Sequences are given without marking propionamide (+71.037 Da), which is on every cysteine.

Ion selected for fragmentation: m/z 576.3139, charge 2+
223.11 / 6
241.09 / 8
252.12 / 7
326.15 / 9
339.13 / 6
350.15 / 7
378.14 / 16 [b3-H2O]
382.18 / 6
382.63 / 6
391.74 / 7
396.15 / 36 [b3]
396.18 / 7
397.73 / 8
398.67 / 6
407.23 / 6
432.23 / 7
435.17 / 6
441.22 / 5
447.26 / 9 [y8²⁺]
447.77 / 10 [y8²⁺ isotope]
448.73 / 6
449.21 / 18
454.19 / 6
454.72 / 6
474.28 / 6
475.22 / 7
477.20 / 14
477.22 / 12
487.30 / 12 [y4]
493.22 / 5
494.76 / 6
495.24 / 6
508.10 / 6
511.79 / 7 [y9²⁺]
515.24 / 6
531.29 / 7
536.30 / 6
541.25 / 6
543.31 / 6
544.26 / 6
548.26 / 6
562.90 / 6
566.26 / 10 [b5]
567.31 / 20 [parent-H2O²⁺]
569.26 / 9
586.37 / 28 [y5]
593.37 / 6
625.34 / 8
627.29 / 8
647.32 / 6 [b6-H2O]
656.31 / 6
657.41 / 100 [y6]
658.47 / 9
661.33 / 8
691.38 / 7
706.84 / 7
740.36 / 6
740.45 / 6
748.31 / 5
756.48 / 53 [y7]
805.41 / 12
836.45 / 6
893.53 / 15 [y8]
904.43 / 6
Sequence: EEHVAVAQLR
Match confidence: 99%
Runners-up: none
Modifications: none | Formula: C49H82N16O16 | Monoisotopic mass: 1150.6095 Da | Bond coverage: 6 of 9 | From protein: Plectin (PLEC, Q15149) | Residues: 1735-1744 | Observed mass: 1150.613 Da | Specificity: one end was not made by the enzyme | Order taken from the database: A7-R10

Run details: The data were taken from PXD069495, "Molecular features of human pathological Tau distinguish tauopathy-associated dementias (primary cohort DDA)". The specimen is from Homo sapiens. Sample details: material: cerebral cortex; clinical group: Alzheimer disease; extract: sarkosyl-insoluble fraction. Enzyme used for proteolysis: trypsin. Instrument = timsTOF Pro.